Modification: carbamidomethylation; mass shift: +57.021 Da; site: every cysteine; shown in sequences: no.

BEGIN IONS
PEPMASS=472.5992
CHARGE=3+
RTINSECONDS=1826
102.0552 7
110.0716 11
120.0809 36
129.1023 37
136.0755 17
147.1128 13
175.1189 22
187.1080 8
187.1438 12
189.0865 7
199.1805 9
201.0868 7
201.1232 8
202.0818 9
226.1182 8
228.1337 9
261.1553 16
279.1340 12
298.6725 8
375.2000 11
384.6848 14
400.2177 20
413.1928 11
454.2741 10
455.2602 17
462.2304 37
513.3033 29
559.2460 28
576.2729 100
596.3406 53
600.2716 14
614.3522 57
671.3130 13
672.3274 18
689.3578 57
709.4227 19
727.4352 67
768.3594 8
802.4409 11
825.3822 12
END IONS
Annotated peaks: 147.1128 -> y(1) +K, 261.1553 -> y(2) +N, 375.2000 -> y(3) +N, 462.2304 -> y(4) +S, 576.2729 -> y(5) +N, 689.3578 -> y(6) +L, 802.4409 -> y(7) +L, 400.2177 -> b(4), 513.3033 -> b(5) +L, 614.3522 -> b(6) +T, 727.4352 -> b(7) +L, 129.1023 -> y(1)-H2O, 559.2460 -> y(5)-NH3, 672.3274 -> y(6)-NH3, 596.3406 -> b(6)-H2O, 298.6725 -> b(6)-H2O++, 709.4227 -> b(7)-H2O, 202.0818 -> internal NS, 228.1337 -> internal LN
ID: KGDVLTLLNSNNK (high)
Modified residues: none; Error: -1.6 ppm; Matched intensity: 70%; Bond coverage: 9 of 12; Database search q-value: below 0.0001; From protein: Spectrin alpha chain (NEZAVI_LOCUS11186, A0A9P0HHY6); Protein's organism: Nezara viridula; Precursor neutral mass: 1414.776 Da

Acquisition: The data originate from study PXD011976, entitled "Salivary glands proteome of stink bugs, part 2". The sample analysed here came from Nezara viridula. The sample: material: salivary glands; sex and stage: mature female; extract: soluble protein extract, trypsin digest. The peptides come from proteins digested with trypsin. Spectra from Q Exactive Plus.